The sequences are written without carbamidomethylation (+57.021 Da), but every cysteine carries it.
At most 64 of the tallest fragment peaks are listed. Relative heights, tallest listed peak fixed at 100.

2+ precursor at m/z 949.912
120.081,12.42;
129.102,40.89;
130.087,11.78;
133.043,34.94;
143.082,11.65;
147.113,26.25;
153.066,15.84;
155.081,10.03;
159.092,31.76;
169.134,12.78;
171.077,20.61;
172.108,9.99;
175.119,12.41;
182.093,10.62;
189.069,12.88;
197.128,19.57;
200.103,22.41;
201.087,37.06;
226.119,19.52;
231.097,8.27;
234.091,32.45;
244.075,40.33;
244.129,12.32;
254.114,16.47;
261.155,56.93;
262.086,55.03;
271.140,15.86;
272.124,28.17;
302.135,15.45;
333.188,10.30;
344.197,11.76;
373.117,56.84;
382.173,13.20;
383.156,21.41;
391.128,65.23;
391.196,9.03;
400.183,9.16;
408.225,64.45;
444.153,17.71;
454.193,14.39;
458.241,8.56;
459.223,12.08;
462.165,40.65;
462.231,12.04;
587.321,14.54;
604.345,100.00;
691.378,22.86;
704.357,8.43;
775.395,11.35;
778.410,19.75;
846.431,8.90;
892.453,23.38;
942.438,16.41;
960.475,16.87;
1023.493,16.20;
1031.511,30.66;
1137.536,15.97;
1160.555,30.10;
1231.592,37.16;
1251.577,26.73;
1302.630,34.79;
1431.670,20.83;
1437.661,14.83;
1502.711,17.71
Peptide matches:
* CTEAWNNMNSSPVFNK - 0.99
Mods: only the fixed ones | Elemental formula: C80H119N23O27S2 | Precursor neutral mass: 1897.809 Da
Fragment annotation: imm(F) (120.081); y1-H2O (129.102); y1-NH3 (130.087); a1 (133.043); y1 (147.113); imm(W) (159.092); internal PV-CO (169.134); internal PV (197.128); internal EA (201.087); internal TE (231.097); a2 (234.091); b2-H2O (244.075); y2-NH3 (244.129); internal SSP-H2O (254.114); y2 (261.155); b2 (262.086); internal SSP (272.124); internal TEA (302.135); internal PVF (344.197); b3-H2O (373.117); b3 (391.128); y3-NH3 (391.196); y3 (408.225); b4-H2O (444.153); internal PVFN (458.241); b4 (462.165); y5-NH3 (587.321); y5 (604.345); y6 (691.378); y7 (778.410); y8 (892.453); y9 (1023.493); y10 (1137.536); y11 (1251.577); y12 (1437.661)

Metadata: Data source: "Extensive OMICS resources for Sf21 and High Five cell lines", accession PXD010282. Organisms in this study: Spodoptera frugiperda and Trichoplusia ni. Recorded for this sample: strain: Sf21; material: cells; extract: tryptic peptides, high pH reversed-phase prefractionated; method: MaxQuant Andromeda peak list, HCD FTMS. Proteolysis: trypsin. Peaks come from MaxQuant's processed lists, in which most multiply charged fragments are given as 1+.